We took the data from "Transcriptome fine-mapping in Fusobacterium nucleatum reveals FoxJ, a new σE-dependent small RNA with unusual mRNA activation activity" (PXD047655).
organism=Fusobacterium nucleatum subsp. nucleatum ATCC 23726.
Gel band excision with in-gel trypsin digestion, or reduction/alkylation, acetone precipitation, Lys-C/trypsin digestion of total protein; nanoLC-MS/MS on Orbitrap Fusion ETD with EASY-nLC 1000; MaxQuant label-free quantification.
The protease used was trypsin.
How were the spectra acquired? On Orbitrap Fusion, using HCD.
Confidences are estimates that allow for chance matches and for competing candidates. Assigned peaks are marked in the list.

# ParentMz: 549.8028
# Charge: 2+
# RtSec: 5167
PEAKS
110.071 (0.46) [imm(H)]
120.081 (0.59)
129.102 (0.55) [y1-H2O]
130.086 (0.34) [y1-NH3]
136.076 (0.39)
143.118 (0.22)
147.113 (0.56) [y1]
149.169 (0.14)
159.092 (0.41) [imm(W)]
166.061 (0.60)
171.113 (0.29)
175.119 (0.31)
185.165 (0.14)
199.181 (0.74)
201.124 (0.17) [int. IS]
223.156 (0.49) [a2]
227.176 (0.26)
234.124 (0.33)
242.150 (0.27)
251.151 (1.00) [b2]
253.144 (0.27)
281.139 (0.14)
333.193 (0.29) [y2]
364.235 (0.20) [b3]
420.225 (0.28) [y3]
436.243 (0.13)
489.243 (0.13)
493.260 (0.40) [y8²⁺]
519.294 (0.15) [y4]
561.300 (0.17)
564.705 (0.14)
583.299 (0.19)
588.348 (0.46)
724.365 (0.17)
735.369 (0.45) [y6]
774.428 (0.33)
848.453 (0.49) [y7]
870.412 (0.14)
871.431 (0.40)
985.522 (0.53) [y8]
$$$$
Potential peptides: {"IHISEVSWK": 0.99}
PTMs: none
Chemical formula: C51H79N13O14
Calculated mass: 1097.5869 Da
Matched intensity: 49%
Cleavages seen: 7 of 8
Source protein: 4-hydroxy-3-methylbut-2-enyl diphosphate reductase (ispH, Q8RI52)
Species: Fusobacterium nucleatum
Measured neutral mass: 1097.591 Da
Order not fixed by the main ion series: S4-E5